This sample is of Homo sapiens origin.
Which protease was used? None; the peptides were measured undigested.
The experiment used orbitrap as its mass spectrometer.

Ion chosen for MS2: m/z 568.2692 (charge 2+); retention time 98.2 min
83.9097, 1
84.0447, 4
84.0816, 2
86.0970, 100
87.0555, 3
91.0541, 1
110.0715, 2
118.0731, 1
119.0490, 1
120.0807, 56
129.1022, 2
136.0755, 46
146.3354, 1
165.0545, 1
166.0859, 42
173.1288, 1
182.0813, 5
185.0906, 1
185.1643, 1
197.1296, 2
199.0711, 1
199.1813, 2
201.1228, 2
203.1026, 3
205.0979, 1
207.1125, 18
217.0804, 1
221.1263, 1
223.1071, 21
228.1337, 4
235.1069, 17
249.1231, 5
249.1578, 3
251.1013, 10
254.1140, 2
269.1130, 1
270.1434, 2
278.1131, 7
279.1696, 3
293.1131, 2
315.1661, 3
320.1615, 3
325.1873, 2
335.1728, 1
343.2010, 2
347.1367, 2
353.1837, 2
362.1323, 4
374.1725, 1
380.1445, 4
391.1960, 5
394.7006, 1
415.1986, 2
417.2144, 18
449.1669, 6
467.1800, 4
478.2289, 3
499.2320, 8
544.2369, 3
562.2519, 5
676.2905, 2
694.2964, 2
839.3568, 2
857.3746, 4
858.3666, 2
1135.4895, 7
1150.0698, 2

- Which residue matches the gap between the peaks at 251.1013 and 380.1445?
  The spacing comes out at 129.0432. That corresponds to glutamate (E), residue mass 129.0426.

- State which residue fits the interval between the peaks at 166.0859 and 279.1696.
  The gap comes to 113.0837. The residue that fits is leucine or isoleucine (L/I), residue mass 113.0841.

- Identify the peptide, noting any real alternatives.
  SYESINYIF
Estimated probability: 99%

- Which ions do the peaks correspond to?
  86.10 immonium L/I
120.08 immonium F
136.08 immonium Y
166.09 y1
223.11 a2
251.10 b2
278.11 int. NY
449.17 b4-H2O
391.20 int. INY
562.25 b5-H2O
362.13 b3-H2O
380.14 b3
857.37 b7
228.13 int. IN
467.18 b4
84.04 immonium E-H2O
87.06 immonium N
279.17 y2
315.17 int. SIN
478.23 int. SINY
676.29 b6-H2O
694.30 b6
293.11 int. YE
839.36 b7-H2O
201.12 int. SI
217.08 int. ES
173.13 int. SI-CO
199.07 int. ES-H2O

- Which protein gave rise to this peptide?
  N6-Methyl-AMP deaminase (MAPDA, Q6DHV7), residues 324 to 332.